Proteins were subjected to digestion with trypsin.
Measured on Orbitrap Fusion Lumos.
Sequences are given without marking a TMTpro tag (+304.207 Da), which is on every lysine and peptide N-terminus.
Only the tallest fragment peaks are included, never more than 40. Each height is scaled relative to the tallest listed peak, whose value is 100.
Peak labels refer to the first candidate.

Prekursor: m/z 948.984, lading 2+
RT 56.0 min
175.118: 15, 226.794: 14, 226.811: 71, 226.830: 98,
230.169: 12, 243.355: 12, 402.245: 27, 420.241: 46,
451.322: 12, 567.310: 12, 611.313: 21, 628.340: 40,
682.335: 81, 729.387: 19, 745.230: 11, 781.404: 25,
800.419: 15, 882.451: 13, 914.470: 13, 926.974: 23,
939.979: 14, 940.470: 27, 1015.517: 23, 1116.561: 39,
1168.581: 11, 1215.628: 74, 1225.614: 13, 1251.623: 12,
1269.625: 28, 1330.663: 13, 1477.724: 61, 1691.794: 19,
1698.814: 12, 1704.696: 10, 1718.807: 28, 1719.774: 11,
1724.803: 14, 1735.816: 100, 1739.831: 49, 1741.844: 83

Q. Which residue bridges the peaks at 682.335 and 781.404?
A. The distance between the peaks is 99.069, which fits the residue mass of valine (V), 99.068.

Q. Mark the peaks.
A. 175.118 (y1 +R) | 402.245 (y3 +QV) | 628.340 (y5 +PE) | 729.387 (y6 +T) | 800.419 (y7 +A) | 914.470 (y8 +N) | 1015.517 (y9 +T) | 1116.561 (y10 +T) | 1215.628 (y11 +V) | 1330.663 (y12 +D) | 1477.724 (y13 +F) | 420.241 (b1 +D) | 567.310 (b2 +F) | 682.335 (b3 +D) | 781.404 (b4 +V) | 882.451 (b5 +T) | 1168.581 (b8 +TNA) | 1269.625 (b9 +T) | 611.313 (y5-NH3) | 1251.623 (b9-H2O) | 939.979 (prec-H2O^2+) | 940.470 (prec-NH3^2+)

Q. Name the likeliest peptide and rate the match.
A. DFDVTTNATPEQVR, secure, 99%

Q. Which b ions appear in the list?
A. b1, b2, b3, b4, b5, b8 and b9.

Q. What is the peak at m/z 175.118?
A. The identity of the m/z 175.118 peak is y1: the last residue (R), charge 1+.